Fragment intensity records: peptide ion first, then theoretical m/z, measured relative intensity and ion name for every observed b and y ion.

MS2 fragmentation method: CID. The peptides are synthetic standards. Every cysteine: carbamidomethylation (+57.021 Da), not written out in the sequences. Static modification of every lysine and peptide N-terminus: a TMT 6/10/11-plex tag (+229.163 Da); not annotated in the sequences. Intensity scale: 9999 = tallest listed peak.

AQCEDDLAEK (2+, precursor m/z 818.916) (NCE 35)
* 301.207 -> 900 (b1+),
* 376.276 -> 3601 (y1+),
* 402.737 -> 100 (y5++),
* 429.266 -> 1100 (b2+),
* 505.318 -> 1800 (y2+),
* 576.355 -> 1899 (y3+),
* 589.297 -> 1000 (b3+),
* 668.816 -> 100 (y9++),
* 689.440 -> 9999 (y4+),
* 718.339 -> 1500 (b4+),
* 804.466 -> 6000 (y5+),
* 833.366 -> 6000 (b5+),
* 919.493 -> 1500 (y6+),
* 948.393 -> 9701 (b6+),
* 1048.536 -> 1000 (y7+),
* 1061.477 -> 2099 (b7+),
* 1132.514 -> 1500 (b8+),
* 1208.567 -> 1800 (y8+),
* 1261.557 -> 3999 (b9+),
* 1336.625 -> 700 (y9+)

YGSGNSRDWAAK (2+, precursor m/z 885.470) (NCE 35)
* 376.276 -> 1899 (y1+),
* 393.234 -> 800 (b1+),
* 447.313 -> 1600 (y2+),
* 450.255 -> 300 (b2+),
* 518.350 -> 900 (y3+),
* 531.798 -> 200 (y7++),
* 533.759 -> 800 (b8++),
* 537.287 -> 300 (b3+),
* 594.308 -> 100 (b4+),
* 626.799 -> 300 (b9++),
* 660.847 -> 300 (y10++),
* 662.318 -> 400 (b10++),
* 689.357 -> 800 (y11++),
* 697.836 -> 900 (b11++),
* 704.429 -> 9999 (y4+),
* 708.351 -> 700 (b5+),
* 795.383 -> 300 (b6+),
* 819.456 -> 1800 (y5+),
* 951.485 -> 1100 (b7+),
* 975.557 -> 200 (y6+),
* 1062.589 -> 500 (y7+),
* 1066.511 -> 9101 (b8+),
* 1176.632 -> 200 (y8+),
* 1233.654 -> 500 (y9+),
* 1252.591 -> 400 (b9+),
* 1320.686 -> 200 (y10+),
* 1323.628 -> 1100 (b10+),
* 1377.707 -> 1400 (y11+),
* 1394.665 -> 1500 (b11+)

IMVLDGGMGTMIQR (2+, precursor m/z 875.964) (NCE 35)
* 303.178 -> 200 (y2+),
* 343.254 -> 1400 (b1+),
* 416.262 -> 200 (y3+),
* 447.220 -> 100 (y8++),
* 474.295 -> 2500 (b2+),
* 475.731 -> 300 (y9++),
* 547.302 -> 100 (y4+),
* 573.363 -> 1899 (b3+),
* 589.786 -> 100 (y11++),
* 686.447 -> 1000 (b4+),
* 704.841 -> 300 (y13++),
* 705.371 -> 800 (y6+),
* 801.474 -> 7699 (b5+),
* 836.412 -> 700 (y7+),
* 858.496 -> 1300 (b6+),
* 915.517 -> 600 (b7+),
* 950.455 -> 9999 (y9+),
* 1046.558 -> 500 (b8+),
* 1065.482 -> 1999 (y10+),
* 1103.579 -> 100 (b9+),
* 1178.566 -> 1500 (y11+),
* 1204.627 -> 200 (b10+),
* 1277.634 -> 1400 (y12+),
* 1335.667 -> 400 (b11+),
* 1408.675 -> 1999 (y13+),
* 1448.751 -> 300 (b12+),
* 1576.810 -> 200 (b13+)

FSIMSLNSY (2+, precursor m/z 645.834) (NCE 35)
* 269.113 -> 3044 (y2+),
* 383.156 -> 2609 (y3+),
* 464.271 -> 870 (b2+),
* 496.240 -> 870 (y4+),
* 577.355 -> 2609 (b3+),
* 583.272 -> 2609 (y5+),
* 708.395 -> 6088 (b4+),
* 714.313 -> 1739 (y6+),
* 795.427 -> 3914 (b5+),
* 908.511 -> 9999 (b6+),
* 1022.554 -> 6523 (b7+),
* 1109.586 -> 1304 (b8+)

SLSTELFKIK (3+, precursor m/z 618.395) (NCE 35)
* 188.642 -> 400 (y1++),
* 317.202 -> 2600 (b1+),
* 376.276 -> 8500 (y1+),
* 423.812 -> 2600 (y3++),
* 430.286 -> 2300 (b2+),
* 489.360 -> 7402 (y2+),
* 497.347 -> 400 (y4++),
* 517.318 -> 1800 (b3+),
* 553.889 -> 900 (y5++),
* 668.934 -> 3899 (y7++),
* 682.913 -> 9999 (b8++),
* 712.450 -> 4799 (y8++),
* 739.455 -> 6098 (b9++),
* 747.409 -> 7099 (b5+),
* 768.992 -> 4099 (y9++),
* 846.618 -> 2199 (y3+),
* 860.493 -> 3100 (b6+),
* 993.686 -> 1400 (y4+),
* 1007.561 -> 1500 (b7+),
* 1106.770 -> 400 (y5+),
* 1235.813 -> 100 (y6+),
* 1336.860 -> 100 (y7+),
* 1364.819 -> 100 (b8+)

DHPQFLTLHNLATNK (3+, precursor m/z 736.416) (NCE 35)
* 241.632 -> 105 (b2++),
* 331.705 -> 105 (y4++),
* 345.197 -> 2527 (b1+),
* 354.187 -> 737 (b4++),
* 376.276 -> 2632 (y1+),
* 388.247 -> 211 (y5++),
* 427.722 -> 1368 (b5++),
* 445.269 -> 632 (y6++),
* 482.256 -> 2946 (b2+),
* 484.264 -> 947 (b6++),
* 490.319 -> 2737 (y2+),
* 513.798 -> 2737 (y7++),
* 534.787 -> 1789 (b7++),
* 570.340 -> 1263 (y8++),
* 579.309 -> 737 (b3+),
* 591.366 -> 8422 (y3+),
* 620.864 -> 947 (y9++),
* 659.859 -> 5263 (b9++),
* 662.403 -> 9999 (y4+),
* 677.406 -> 1368 (y10++),
* 707.367 -> 3156 (b4+),
* 716.880 -> 7367 (b10++),
* 750.940 -> 947 (y11++),
* 773.422 -> 9262 (b11++),
* 775.488 -> 5263 (y5+),
* 808.941 -> 9999 (b12++),
* 854.436 -> 1999 (b5+),
* 859.465 -> 1368 (b13++),
* 863.496 -> 2210 (y13++),
* 889.530 -> 7050 (y6+),
* 916.486 -> 2527 (b14++),
* 932.026 -> 1368 (y14++),
* 967.520 -> 2106 (b6+),
* 1026.589 -> 6000 (y7+),
* 1068.568 -> 1158 (b7+),
* 1139.673 -> 316 (y8+),
* 1181.652 -> 3369 (b8+),
* 1240.721 -> 316 (y9+),
* 1318.711 -> 316 (b9+),
* 1725.985 -> 211 (y13+)

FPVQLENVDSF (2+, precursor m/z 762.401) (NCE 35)
* 253.118 -> 909 (y2+),
* 368.145 -> 2424 (y3+),
* 377.239 -> 4241 (b1+),
* 467.214 -> 606 (y4+),
* 573.360 -> 6360 (b3+),
* 581.257 -> 2727 (y5+),
* 701.418 -> 3938 (b4+),
* 710.299 -> 2121 (y6+),
* 814.502 -> 3938 (b5+),
* 823.383 -> 1514 (y7+),
* 943.545 -> 5454 (b6+),
* 951.442 -> 3332 (y8+),
* 1057.588 -> 2727 (b7+),
* 1147.563 -> 3635 (y10+),
* 1156.656 -> 9999 (b8+),
* 1271.683 -> 2727 (b9+)